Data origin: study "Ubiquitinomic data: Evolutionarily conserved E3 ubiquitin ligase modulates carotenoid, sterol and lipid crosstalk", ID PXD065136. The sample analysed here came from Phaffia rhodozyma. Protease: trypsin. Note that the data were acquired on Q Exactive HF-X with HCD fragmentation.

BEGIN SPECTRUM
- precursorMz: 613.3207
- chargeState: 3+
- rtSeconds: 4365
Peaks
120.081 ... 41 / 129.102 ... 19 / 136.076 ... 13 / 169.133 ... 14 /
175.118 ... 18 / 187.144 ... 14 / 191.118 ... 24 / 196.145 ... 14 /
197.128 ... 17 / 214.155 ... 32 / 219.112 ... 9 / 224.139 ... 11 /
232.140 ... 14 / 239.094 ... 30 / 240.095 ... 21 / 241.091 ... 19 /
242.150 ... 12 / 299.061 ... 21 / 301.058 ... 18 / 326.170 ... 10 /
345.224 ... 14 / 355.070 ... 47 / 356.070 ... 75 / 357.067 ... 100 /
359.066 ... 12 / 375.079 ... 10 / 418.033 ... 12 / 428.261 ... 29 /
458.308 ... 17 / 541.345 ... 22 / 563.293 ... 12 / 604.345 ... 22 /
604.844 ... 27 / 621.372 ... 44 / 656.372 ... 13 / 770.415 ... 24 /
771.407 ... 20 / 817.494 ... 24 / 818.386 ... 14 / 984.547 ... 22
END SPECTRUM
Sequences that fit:
#1 AFQSEK[GG]DTPVYLLGR (very strong, 99%)
Formula: C82H128N22O26
Theoretical neutral mass: 1836.9370 Da
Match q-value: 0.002
Protein's organism: Phaffia rhodozyma
Order not fixed by the main ion series: A1-F2, Q3-T8, P9-V10
Annotated peaks: Imm-F at 120.08 | Imm-Y at 136.08 | y1 at 175.12 | a2 at 191.12 | b2 at 219.11 | y2 at 232.14 | y3 at 345.22 | y4 at 458.31 | y5-NH3 at 604.35 | y5 at 621.37 | y7 at 817.49